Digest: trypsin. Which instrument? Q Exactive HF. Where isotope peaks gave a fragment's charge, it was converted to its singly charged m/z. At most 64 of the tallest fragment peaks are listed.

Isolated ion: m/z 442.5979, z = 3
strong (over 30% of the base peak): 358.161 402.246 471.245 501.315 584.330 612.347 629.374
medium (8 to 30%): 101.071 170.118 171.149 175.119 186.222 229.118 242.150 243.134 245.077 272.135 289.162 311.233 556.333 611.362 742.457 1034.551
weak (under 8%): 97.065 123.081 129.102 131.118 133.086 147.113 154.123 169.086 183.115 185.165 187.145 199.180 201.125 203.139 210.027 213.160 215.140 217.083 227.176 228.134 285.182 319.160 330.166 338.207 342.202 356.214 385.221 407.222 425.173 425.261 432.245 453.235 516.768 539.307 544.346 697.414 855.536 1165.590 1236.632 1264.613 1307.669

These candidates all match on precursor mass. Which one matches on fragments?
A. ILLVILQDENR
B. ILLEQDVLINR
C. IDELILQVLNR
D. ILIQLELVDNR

C; IDELILQVLNR. Count of matched b and y ions: 3 for A, 4 for B, 12 for C and 3 for D.

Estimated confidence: 99%
Fragment assignments: y1 175.119, y2 289.162, y3 402.246, y4 501.315, y5 629.374, y6 742.457, y7 855.536, b2 229.118, b3 358.161, b4 471.245, b5 584.330, b6 697.414, y2-NH3 272.135, y3-NH3 385.221, y5-NH3 612.347, b4-H2O 453.235, a2 201.125, a3 330.166, a5 556.333, internal VL-CO 185.165, internal LI-CO 199.180, internal VL 213.160, internal EL-CO 215.140, internal DE-CO 217.083, internal LI 227.176, internal QV 228.134, internal LQ 242.150, internal EL 243.134, internal DE 245.077, Q immonium 101.071